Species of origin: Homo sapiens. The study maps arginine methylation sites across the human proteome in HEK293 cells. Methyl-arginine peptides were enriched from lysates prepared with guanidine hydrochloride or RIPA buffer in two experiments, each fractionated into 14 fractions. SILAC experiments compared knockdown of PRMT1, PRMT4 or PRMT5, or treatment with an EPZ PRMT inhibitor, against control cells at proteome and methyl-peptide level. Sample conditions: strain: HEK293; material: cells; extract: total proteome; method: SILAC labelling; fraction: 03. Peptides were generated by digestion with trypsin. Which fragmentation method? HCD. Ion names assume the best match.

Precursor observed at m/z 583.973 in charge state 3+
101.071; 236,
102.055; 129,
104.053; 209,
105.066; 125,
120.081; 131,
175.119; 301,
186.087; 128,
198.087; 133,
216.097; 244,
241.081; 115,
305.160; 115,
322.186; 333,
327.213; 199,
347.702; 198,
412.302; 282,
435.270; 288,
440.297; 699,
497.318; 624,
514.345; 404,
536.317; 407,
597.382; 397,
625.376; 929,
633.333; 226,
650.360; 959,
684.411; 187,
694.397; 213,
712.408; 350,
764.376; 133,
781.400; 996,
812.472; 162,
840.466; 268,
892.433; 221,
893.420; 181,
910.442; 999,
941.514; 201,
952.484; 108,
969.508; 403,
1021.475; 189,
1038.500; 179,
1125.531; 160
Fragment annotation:
m/z 175.119: y(1) +R
m/z 322.186: y(2) +F
m/z 435.270: y(3) +L
m/z 536.317: y(4) +T
m/z 650.360: y(5) +N
m/z 781.400: y(6) +M
m/z 910.442: y(7) +E
m/z 1038.500: y(8) +Q
m/z 1125.531: y(9) +S
m/z 327.213: b(3) +RLG
m/z 440.297: b(4) +I
m/z 497.318: b(5) +G
m/z 625.376: b(6) +Q
m/z 712.408: b(7) +S
m/z 840.466: b(8) +Q
m/z 969.508: b(9) +E
m/z 305.160: y(2)-NH3
m/z 633.333: y(5)-NH3
m/z 764.376: y(6)-NH3
m/z 892.433: y(7)-H2O
m/z 893.420: y(7)-NH3
m/z 1021.475: y(8)-NH3
m/z 694.397: b(7)-H2O
m/z 347.702: b(7)-H2O++
m/z 952.484: b(9)-NH3
m/z 412.302: a(4)
m/z 597.382: a(6)
m/z 684.411: a(7)
m/z 812.472: a(8)
m/z 941.514: a(9)
m/z 186.087: GQ internal
m/z 198.087: QS-H2O internal
m/z 216.097: QS internal
m/z 101.071: immonium Q
m/z 102.055: immonium E
m/z 104.053: immonium M
m/z 120.081: immonium F
Peptide call: RLGIGQSQEMNTLFR, probability 99%
PTMs: none
Formula: C74H124N24O23S
Matched intensity: 95%
Bonds covered: 12 of 14